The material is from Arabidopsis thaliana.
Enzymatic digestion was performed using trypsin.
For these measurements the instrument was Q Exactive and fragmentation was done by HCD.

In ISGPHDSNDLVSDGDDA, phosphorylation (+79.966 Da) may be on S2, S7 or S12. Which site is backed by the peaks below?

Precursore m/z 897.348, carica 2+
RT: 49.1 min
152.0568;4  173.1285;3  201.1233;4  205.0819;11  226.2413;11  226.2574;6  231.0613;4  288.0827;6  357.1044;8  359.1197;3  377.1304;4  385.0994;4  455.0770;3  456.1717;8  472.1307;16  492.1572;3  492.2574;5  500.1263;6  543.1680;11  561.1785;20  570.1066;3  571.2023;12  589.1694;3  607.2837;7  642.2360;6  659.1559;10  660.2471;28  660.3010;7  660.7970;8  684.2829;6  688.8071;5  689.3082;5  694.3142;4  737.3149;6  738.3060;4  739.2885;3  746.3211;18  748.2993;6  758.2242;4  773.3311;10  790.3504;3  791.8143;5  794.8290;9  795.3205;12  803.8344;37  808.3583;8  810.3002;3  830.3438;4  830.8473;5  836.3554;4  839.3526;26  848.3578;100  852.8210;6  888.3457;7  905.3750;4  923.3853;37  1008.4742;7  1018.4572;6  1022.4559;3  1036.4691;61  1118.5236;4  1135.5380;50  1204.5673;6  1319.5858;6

The modification is on S12: ISGPHDSNDLVS(+79.97)DGDDA. Ion evidence (b9 at 923.3853, b10 at 1036.4691 and b11 at 1135.5380) fits S12, not S7. b9 at 923.3853, b10 at 1036.4691 and b11 at 1135.5380 can be explained by S12 but not by S2.

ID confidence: confident
Matched peaks: 173.1285 a2, 201.1233 b2, 205.0819 y2, 231.0613 internal DD, 288.0827 internal DGD, 359.1197 y4-H2O, 377.1304 y4, 492.1572 y5, 492.2574 b5, 561.1785 y6-H3PO4, 607.2837 b6, 659.1559 y6, 660.2471 y7-H3PO4, 660.3010 b13-H3PO4²⁺, 660.7970 b13-H3PO4²⁺ iso1, 688.8071 b14-H3PO4²⁺, 689.3082 b14-H3PO4²⁺ iso1, 694.3142 b7, 746.3211 b15-H3PO4²⁺, 748.2993 y15-H3PO4²⁺, 758.2242 y7, 773.3311 y8-H3PO4, 790.3504 b8-H2O, 791.8143 y16-H3PO4²⁺, 803.8344 b16-H3PO4²⁺, 808.3583 b8, 848.3578 prec-H3PO4²⁺, 852.8210 b16²⁺, 888.3457 prec-H2O²⁺, 905.3750 b9-H2O, 923.3853 b9, 1008.4742 a10, 1018.4572 b10-H2O, 1036.4691 b10, 1135.5380 b11, 1204.5673 b12-H3PO4, 1319.5858 b13-H3PO4